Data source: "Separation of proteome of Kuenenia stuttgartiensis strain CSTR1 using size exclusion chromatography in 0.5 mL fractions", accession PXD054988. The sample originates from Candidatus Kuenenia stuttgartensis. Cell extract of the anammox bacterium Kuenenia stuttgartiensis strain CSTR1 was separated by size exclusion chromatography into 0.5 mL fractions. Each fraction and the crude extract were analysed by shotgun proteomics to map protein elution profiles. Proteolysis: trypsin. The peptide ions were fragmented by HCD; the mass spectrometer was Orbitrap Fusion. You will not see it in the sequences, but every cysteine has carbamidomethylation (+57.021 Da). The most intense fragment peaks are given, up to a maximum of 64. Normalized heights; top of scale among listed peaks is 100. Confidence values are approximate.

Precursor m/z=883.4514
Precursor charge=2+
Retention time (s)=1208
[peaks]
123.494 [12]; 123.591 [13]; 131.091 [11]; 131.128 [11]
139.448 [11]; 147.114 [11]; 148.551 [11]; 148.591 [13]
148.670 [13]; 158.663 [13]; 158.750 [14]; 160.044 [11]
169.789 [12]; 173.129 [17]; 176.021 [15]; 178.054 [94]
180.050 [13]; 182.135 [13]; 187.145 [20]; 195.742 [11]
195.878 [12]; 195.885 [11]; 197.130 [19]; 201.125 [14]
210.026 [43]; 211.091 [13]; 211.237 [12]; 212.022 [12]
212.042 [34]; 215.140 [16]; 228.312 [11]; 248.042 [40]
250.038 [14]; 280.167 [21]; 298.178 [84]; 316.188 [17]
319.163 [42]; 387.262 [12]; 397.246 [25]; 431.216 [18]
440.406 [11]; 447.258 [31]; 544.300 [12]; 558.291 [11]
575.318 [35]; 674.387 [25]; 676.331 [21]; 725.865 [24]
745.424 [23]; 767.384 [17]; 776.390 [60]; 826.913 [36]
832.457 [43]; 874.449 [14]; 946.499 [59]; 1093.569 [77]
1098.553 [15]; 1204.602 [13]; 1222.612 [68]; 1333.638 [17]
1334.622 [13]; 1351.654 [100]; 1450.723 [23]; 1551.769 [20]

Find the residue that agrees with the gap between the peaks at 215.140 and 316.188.
A difference of 101.048 is observed; it matches threonine (T), residue mass 101.048.

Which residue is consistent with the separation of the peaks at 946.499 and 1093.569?
The residue matching the gap of 147.070 is phenylalanine (F), residue mass 147.068.

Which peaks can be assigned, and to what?
y1 at 147.114; y3 at 319.163; y4 at 447.258; y5 at 575.318; y6 at 674.387; y7 at 745.424; y8 at 832.457; y9 at 946.499; y10 at 1093.569; y11 at 1222.612; y12 at 1351.654; y12(2+) at 676.331; y13 at 1450.723; y13(2+) at 725.865; y14 at 1551.769; y14(2+) at 776.390; y15(2+) at 826.913; b2 at 215.140; b3 at 316.188; b5 at 544.300; y5-NH3 at 558.291; y11-H2O at 1204.602; y12-H2O at 1333.638; y12-NH3 at 1334.622; y14-H2O(2+) at 767.384; b2-H2O at 197.130; b3-H2O at 298.178; b4-H2O at 397.246; a2 at 187.145; parent-H2O(2+) at 874.449; int(TV-CO) at 173.129; int(TV) at 201.125; int(TTVE) at 431.216

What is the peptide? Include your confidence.
ITTVEEFNSAVQKGDK, probability 0.99

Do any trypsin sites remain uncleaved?
1 missed, following K13.

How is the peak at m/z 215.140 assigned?
The ion at m/z 215.140 is b2, corresponding to the first 2 residues (IT), charge 1+.

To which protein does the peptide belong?
Probable periplasmic serine endoprotease DegP-like (degP, Q1Q2D9, Kuenenia stuttgartiensis), residues 473 to 488.